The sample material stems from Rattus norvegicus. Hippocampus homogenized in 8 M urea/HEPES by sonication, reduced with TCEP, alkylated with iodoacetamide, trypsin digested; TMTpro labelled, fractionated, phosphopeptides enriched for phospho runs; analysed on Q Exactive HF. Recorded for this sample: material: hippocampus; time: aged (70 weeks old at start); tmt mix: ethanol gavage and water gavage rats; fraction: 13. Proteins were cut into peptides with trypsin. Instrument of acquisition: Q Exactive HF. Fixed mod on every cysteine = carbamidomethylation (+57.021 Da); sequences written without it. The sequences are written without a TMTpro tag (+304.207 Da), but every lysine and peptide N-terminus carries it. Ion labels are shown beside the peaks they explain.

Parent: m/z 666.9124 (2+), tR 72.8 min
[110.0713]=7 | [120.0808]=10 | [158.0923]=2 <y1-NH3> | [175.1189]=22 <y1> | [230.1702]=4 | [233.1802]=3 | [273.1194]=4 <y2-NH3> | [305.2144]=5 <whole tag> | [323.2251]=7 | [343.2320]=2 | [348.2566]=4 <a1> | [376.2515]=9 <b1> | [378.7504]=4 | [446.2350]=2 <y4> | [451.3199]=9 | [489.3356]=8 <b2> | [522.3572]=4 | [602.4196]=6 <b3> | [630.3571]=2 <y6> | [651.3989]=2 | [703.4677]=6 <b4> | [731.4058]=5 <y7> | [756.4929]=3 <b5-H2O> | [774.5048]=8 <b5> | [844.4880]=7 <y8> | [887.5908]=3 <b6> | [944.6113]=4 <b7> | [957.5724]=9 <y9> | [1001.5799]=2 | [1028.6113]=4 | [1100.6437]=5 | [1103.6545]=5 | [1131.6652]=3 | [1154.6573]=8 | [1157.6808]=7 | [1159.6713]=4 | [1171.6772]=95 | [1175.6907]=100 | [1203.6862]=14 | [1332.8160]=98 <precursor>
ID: AIITALGVDR
Est. probability: 0.99
Also possible: none close
PTMs: only the fixed ones
Elemental formula: C53[13C]7H106N14[15N]2O17
Precursor error: +0.4 ppm
Matched intensity: 41%
Cleavages seen: 8 of 9
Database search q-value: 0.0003
Measured neutral mass: 1331.810 Da
Order not fixed by the main ion series: V8-D9